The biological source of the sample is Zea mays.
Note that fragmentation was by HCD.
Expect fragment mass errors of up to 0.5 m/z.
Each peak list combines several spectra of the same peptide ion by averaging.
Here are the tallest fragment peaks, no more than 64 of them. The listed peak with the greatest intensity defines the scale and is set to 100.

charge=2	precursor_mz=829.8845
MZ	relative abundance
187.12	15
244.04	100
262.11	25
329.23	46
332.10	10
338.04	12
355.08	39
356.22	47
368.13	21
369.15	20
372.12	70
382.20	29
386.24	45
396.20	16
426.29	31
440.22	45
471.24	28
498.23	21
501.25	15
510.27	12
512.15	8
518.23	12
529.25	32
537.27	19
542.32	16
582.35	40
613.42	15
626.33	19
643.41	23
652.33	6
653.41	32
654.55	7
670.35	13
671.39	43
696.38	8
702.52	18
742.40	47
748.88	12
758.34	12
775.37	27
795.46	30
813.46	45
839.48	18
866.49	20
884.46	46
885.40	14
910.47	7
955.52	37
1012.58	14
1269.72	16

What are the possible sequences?
EKEAAAAAAAAGEGAQEN (confidence 0.99)

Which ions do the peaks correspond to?
y2	262.11
y5	518.23
y8	775.37
b5	529.25
b7	671.39
b8	742.40
b9	813.46
b10	884.46
b11	955.52
b12	1012.58
b15	1269.72
y8-NH3	758.34
b4-H2O	440.22
b5-NH3	512.15
b6-H2O	582.35
b7-H2O	653.41
b9-H2O	795.46
b10-H2O	866.49
a7	643.41
a5 or y5-NH3	501.25
b7-H2O 13C	654.55
b10 13C	885.40

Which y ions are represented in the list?
y2, y5 and y8.

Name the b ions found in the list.
b5, b7, b8, b9, b10, b11, b12 and b15.

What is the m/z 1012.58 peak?
m/z 1012.58 represents b12, namely the first 12 residues (EKEAAAAAAAAG), charge 1+.